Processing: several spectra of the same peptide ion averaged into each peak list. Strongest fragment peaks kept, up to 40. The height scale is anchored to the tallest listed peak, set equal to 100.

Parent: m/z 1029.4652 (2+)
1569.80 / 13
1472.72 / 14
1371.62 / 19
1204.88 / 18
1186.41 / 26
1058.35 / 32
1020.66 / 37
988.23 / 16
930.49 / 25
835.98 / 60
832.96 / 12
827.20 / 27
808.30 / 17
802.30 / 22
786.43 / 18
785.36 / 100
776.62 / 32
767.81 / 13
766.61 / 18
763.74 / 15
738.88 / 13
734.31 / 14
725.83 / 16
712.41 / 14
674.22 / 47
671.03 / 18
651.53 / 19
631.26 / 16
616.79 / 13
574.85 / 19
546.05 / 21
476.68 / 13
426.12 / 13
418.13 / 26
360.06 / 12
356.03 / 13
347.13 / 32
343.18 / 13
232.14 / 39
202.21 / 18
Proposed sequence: SNGETPTGQQQQQQQADGR
P(correct): 0.99
Intensity explained: 62%; Bonds covered: 14 of 18
Fragment annotation: b2 (202.21), y2 (232.14), y3 (347.13), a4 (360.06), y4 (418.13), y5 (546.05), y6 (674.22), y14-H2O^2+ (776.62), y14^2+ (785.36), y7 (802.30), y15^2+ (835.98), y8 (930.49), parent-H2O^2+ (1020.66), y9 (1058.35), y10 (1186.41), y12 (1371.62), y13 (1472.72), y14 (1569.80)

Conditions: Organism of origin: Zea mays. The peptide ions were fragmented by HCD. Expect fragment mass errors of up to 0.5 m/z.